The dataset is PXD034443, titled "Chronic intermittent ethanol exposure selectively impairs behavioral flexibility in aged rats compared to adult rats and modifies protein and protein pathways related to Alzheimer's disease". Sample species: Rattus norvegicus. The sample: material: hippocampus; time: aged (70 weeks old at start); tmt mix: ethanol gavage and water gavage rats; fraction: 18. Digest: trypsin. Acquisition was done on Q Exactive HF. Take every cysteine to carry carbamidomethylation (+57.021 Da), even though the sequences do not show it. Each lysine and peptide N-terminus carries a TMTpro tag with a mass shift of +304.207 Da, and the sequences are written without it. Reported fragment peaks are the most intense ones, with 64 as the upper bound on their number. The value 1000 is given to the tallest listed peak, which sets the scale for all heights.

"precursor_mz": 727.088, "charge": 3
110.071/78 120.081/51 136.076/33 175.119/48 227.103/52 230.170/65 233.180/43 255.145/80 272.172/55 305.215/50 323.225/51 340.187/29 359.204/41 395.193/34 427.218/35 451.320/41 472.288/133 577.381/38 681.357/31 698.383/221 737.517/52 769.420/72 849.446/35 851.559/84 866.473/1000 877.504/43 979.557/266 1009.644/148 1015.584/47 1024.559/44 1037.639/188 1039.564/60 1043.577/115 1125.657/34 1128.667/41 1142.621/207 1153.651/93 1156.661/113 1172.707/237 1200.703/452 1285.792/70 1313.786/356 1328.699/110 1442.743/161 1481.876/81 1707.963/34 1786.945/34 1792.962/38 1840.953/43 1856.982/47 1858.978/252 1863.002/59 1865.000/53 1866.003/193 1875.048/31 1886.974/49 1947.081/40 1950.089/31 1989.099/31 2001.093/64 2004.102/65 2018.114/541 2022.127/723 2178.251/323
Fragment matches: y8 866.473, b4 1200.703, b5 1313.786, y9 979.557, a4 1172.707, y6 698.383, y10 1142.621, b3 1037.639, y12 1442.743, a3 1009.644, y4 472.288, y11 1328.699, b2 851.559, b7 1481.876, y2-NH3 255.145, y7 769.420, a5 1285.792, y2 272.172, b1 737.517, internal-PE 227.103, cleaved tag 305.215, y1 175.119, y3 359.204, y8-NH3 849.446, internal-PEIS 427.218, internal-PAPE 395.193, b9 1707.963, immonium Y 136.076, y6-NH3 681.357, internal-PEI 340.187
Rank 1: KNWYLPAPEISPR (99%)
Modified residues: only the fixed ones; Chemical formula: C90[13C]14H161N21[15N]4O25; Matched intensity: 55%; Bond coverage: 11 of 12; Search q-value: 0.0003; From protein: Endoplasmic reticulum metallopeptidase 1 (Ermp1, Q6UPR8); Taxon: Rattus norvegicus; Residues whose order the peaks leave open: P8-E9